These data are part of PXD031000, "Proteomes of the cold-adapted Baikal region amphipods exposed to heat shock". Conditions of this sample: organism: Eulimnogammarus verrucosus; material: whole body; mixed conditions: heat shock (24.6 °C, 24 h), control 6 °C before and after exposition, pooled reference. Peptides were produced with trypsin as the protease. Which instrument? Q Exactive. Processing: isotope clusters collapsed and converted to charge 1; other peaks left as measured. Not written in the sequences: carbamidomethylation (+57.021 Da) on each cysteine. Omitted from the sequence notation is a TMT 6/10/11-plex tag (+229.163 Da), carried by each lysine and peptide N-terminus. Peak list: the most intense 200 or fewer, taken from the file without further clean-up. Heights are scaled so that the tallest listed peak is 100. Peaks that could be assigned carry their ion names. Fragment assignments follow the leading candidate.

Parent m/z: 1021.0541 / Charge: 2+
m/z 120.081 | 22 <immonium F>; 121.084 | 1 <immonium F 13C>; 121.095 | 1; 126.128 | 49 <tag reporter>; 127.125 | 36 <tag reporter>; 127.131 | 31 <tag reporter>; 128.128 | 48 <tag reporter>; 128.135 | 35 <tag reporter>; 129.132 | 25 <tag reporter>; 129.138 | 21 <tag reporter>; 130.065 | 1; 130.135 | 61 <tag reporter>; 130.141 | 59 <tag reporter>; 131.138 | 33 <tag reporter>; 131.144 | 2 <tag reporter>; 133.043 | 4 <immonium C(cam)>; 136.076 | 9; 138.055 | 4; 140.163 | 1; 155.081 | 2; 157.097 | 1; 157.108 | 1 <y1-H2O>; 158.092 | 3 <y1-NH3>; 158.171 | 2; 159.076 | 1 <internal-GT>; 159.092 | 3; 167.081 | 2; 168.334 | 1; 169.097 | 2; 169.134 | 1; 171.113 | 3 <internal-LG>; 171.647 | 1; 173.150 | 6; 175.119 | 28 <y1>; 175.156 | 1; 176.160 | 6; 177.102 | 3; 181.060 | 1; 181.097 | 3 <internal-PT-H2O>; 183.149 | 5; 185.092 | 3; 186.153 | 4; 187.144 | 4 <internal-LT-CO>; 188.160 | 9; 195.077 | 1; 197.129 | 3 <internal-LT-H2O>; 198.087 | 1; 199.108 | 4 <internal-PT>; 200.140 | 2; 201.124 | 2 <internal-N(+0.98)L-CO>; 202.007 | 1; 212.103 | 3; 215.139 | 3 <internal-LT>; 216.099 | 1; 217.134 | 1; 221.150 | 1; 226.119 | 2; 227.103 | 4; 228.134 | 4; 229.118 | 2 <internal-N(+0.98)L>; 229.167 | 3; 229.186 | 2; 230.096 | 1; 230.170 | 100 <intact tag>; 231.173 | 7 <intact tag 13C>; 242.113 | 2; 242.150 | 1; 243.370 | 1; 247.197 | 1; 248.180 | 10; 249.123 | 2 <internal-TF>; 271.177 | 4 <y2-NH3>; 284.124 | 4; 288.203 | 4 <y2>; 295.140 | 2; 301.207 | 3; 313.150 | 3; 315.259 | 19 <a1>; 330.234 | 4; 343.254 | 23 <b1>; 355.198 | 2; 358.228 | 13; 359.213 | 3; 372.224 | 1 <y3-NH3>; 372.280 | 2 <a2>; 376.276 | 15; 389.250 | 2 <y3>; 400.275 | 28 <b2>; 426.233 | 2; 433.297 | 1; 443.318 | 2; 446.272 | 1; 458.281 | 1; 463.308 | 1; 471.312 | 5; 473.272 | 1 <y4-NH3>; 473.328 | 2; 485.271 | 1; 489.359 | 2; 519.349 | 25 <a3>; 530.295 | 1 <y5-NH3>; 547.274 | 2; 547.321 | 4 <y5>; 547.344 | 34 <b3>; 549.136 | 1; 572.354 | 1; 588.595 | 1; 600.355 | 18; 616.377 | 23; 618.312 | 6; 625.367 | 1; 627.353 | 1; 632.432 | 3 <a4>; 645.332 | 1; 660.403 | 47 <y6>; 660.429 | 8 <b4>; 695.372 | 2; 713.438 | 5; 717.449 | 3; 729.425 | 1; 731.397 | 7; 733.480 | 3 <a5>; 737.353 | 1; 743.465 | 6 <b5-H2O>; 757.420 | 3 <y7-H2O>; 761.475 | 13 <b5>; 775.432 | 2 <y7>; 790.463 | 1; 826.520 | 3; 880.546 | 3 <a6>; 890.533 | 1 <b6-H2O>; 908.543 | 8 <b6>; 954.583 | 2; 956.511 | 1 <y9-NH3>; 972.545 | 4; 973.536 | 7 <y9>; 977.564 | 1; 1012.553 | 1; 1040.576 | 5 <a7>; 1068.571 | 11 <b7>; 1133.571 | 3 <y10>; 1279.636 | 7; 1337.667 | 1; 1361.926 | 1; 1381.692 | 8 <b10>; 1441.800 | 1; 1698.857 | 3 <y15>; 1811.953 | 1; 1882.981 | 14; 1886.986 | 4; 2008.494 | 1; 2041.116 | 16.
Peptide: LGFLTFCPTN(+0.98)LGTTIR
Estimated probability: 99%
PTMs: deamidation on N10
Monoisotopic mass: 2040.0917 Da
Precursor error: +1.0 ppm
Backbone bonds with an ion: 13 of 15
Precursor neutral mass: 2040.094 Da
Order not fixed by the main ion series: P8-T9, G12-T13